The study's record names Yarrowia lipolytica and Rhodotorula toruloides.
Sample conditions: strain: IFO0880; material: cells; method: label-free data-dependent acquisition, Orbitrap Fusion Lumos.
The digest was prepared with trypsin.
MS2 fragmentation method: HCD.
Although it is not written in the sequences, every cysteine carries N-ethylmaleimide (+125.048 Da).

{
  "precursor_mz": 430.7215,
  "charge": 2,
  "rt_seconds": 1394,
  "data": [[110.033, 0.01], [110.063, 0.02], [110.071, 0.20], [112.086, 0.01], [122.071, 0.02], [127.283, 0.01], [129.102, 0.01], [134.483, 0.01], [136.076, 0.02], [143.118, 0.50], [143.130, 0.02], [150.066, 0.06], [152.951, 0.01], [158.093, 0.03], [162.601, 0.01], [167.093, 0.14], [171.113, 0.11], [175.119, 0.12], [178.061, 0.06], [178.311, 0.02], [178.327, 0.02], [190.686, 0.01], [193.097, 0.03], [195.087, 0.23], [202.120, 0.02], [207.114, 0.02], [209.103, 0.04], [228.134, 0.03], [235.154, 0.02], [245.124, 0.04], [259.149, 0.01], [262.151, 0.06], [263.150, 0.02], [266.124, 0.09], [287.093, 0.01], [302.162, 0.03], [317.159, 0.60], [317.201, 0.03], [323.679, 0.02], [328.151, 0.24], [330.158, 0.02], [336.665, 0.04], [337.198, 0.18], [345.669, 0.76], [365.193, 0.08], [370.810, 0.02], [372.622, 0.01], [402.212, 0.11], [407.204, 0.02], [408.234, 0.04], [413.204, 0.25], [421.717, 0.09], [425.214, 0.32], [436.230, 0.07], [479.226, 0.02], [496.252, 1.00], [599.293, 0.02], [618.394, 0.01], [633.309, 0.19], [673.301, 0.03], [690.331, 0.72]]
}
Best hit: GLGHAYSR - confident
Chemical formula: C37H57N13O11
Calculated mass: 859.4300 Da
Error: -1.9 ppm
Bond coverage: 7 of 7
Precursor neutral mass: 859.428 Da
Cleavage: one end was not made by the enzyme
Fragment assignments: imm H = 110.07 | imm R-NH3 = 112.09 | imm Y = 136.08 | a(2) = 143.12 | y(1)-NH3 = 158.09 | int GH-CO = 167.09 | b(2) = 171.11 | y(1) = 175.12 | int GH = 195.09 | int HA = 209.10 | b(3) = 228.13 | y(2)-NH3 = 245.12 | y(2) = 262.15 | int GHA = 266.12 | y(5)(2+) = 317.16 | y(6)-H2O(2+) = 336.67 | a(4) = 337.20 | y(6)(2+) = 345.67 | b(4) = 365.19 | y(7)(2+) = 402.21 | y(3)-H2O = 407.20 | a(5) = 408.23 | p-H2O(2+) = 421.72 | y(3) = 425.21 | b(5) = 436.23 | y(4)-NH3 = 479.23 | y(4) = 496.25 | b(6) = 599.29 | y(5) = 633.31 | y(6)-NH3 = 673.30 | y(6) = 690.33